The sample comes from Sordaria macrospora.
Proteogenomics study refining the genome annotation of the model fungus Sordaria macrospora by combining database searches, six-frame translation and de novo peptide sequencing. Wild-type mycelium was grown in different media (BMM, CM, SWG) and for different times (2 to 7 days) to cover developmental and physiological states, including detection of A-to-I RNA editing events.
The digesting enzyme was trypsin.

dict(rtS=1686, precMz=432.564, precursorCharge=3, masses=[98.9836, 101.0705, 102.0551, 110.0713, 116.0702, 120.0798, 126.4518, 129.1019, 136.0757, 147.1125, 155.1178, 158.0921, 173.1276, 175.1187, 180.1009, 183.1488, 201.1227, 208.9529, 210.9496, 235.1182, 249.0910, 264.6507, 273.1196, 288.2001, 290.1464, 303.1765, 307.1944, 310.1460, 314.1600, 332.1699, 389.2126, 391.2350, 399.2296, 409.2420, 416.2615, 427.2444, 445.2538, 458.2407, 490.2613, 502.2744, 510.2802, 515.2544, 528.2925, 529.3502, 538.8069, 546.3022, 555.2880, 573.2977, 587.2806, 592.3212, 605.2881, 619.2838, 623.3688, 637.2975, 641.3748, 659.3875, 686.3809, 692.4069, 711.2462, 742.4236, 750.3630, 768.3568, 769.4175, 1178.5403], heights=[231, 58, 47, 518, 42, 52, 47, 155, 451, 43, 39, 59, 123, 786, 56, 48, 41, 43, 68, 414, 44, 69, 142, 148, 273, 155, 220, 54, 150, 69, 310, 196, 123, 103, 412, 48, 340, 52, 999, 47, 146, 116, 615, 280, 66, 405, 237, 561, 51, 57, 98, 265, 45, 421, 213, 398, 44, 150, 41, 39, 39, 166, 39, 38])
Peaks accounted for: 175.1187 -> y_1 | 290.1464 -> y_2 | 389.2126 -> y_3 | 490.2613 -> y_4 | 637.2975 -> y_5 | 235.1182 -> b_2 | 332.1699 -> b_3 | 445.2538 -> b_4 | 546.3022 -> b_5 | 659.3875 -> b_6 | 158.0921 -> y_1-NH3 | 273.1196 -> y_2-NH3 | 573.2977 -> y_5-CH4SO | 619.2838 -> y_5-H2O | 310.1460 -> y_5-H2O(2+) | 686.3809 -> y_6-CH4SO | 314.1600 -> b_3-H2O | 427.2444 -> b_4-H2O | 528.2925 -> b_5-H2O | 264.6507 -> b_5-H2O(2+) | 641.3748 -> b_6-H2O | 742.4236 -> b_7-CH4SO | 173.1276 -> internal TV-CO | 201.1227 -> internal TV | 249.0910 -> internal M(ox)T | 409.2420 -> internal PPLT | 110.0713 -> immonium H
Call: HPPLTLM(ox)TVDR (firm, 99%)
Modifications: oxidation on M7
Elemental formula: C56H94N16O17S
Source protein: Cysteine proteinase 1, mitochondrial (SMACR_01602, A0A8S9A574)
Protein's organism: Sordaria macrospora
Order not shown by the fragments: H1-P2